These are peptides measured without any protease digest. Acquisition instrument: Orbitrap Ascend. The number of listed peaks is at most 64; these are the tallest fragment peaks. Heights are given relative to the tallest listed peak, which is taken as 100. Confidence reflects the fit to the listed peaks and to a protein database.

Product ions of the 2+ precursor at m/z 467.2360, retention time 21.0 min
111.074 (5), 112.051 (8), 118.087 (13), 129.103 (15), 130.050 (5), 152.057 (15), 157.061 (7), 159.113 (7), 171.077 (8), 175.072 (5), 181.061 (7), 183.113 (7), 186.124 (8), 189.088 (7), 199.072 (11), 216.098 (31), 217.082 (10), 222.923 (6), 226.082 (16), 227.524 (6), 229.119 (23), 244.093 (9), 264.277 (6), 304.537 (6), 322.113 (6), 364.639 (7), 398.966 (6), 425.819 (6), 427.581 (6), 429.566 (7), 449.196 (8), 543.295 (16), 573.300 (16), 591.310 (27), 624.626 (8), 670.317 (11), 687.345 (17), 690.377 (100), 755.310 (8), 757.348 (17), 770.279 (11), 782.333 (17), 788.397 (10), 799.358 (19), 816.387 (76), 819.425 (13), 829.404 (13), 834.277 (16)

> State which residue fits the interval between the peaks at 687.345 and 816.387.
A gap of 129.042 fits glutamate (E), residue mass 129.043.

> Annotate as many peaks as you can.
118.087 -> y1 | 591.310 -> y5 | 690.377 -> y6 | 819.425 -> y7 | 244.093 -> b2 | 687.345 -> b6 | 816.387 -> b7 | 229.119 -> y2-H2O | 573.300 -> y5-H2O | 226.082 -> b2-H2O | 670.317 -> b6-NH3 | 799.358 -> b7-NH3 | 216.098 -> a2 | 788.397 -> a7 | 171.077 -> ST-H2O internal | 189.088 -> ST internal

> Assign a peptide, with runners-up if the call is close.
* NEVRSTEV - 99%